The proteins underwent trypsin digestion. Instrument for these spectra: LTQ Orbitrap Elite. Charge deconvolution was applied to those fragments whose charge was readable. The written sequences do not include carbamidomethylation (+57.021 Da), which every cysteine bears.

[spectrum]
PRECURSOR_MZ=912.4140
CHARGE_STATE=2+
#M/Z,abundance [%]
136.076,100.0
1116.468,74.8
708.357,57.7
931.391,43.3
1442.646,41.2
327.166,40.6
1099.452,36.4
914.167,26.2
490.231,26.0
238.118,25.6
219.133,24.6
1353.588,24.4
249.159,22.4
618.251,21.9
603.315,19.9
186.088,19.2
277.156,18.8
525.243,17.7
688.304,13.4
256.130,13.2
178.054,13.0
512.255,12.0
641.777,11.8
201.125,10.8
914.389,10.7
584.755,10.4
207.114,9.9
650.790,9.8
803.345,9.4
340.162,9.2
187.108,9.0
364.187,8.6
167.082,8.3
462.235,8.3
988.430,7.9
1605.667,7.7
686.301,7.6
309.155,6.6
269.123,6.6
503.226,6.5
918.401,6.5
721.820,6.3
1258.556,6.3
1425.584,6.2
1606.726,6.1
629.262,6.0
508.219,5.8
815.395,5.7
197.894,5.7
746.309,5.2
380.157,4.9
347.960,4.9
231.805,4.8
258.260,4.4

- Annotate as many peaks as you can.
  y2 +LS 219.133, y7 708.357, b2 +GQ 186.088, b4 +PG 340.162, b6 +NA 525.243, b7 +Y 688.304, b8 +D 803.345, b10 +GA 931.391, b11 +G 988.430, b12 +Q 1116.468, b16 1442.646, b17 +Y 1605.667, y2-H2O 201.125, y3-H2O 364.187, b6-NH3 508.219, b12-NH3 1099.452, b15-H2O 1353.588, b16-NH3 1425.584, internal PSA-H2O 238.118, internal YL-CO 249.159, internal PSA 256.130, internal PGN 269.123, internal YL 277.156, internal PSAA 327.166, internal PSAAY 490.231, internal PGNAY 503.226, internal PSAAYL 603.315, internal PGNAYD 618.251, immonium Y 136.076

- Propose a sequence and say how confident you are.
    GQPGNAYDGAGQPSAAYLS, 99%

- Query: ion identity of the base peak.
  The ion at m/z 136.076 is immonium Y, corresponding to the immonium ion of tyrosine.

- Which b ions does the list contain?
  b2, b4, b6, b7, b8, b10, b11, b12, b16 and b17.

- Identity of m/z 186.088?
  The signal at m/z 186.088 is annotated b2: the first 2 residues (GQ), charge 1+.

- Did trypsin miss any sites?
  It has none.